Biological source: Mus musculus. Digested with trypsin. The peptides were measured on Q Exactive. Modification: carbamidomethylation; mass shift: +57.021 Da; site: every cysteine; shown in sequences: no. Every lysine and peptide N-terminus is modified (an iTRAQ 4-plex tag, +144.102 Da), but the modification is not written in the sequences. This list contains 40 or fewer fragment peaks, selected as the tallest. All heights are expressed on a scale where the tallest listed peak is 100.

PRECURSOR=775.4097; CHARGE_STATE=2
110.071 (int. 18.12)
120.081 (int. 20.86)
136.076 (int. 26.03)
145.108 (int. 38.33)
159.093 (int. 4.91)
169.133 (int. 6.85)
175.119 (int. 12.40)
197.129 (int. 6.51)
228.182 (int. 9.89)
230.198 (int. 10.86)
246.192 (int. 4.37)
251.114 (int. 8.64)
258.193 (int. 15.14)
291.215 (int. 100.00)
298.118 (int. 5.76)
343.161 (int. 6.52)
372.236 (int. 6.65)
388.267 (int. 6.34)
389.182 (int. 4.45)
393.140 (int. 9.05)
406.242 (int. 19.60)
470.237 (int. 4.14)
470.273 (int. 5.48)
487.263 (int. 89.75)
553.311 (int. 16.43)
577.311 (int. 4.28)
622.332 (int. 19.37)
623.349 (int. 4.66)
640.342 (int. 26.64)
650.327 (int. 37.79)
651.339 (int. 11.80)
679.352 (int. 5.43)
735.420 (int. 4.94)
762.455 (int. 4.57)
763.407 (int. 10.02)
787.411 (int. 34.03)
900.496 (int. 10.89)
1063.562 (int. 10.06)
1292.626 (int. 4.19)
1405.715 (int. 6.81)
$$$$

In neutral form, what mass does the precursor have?
Computed: 1548.805 Da. Method: (m/z − 1.00728) × 2.

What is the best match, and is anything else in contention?
LNDYIFSFDK (high, 99%)

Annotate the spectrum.
y_1 (291.215), y_2 (406.242), y_3 (553.311), y_4 (640.342), y_5 (787.411), y_6 (900.496), y_7 (1063.562), y_9 (1292.626), b_1 (258.193), b_2 (372.236), b_3 (487.263), b_4 (650.327), b_5 (763.407), y_4-H2O (622.332), b_3-NH3 (470.237), a_1 (230.198), a_5 (735.420), int NDY (393.140), F immonium (120.081), Y immonium (136.076), whole tag (145.108)

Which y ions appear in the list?
y1, y2, y3, y4, y5, y6, y7 and y9.

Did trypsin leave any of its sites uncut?
Zero.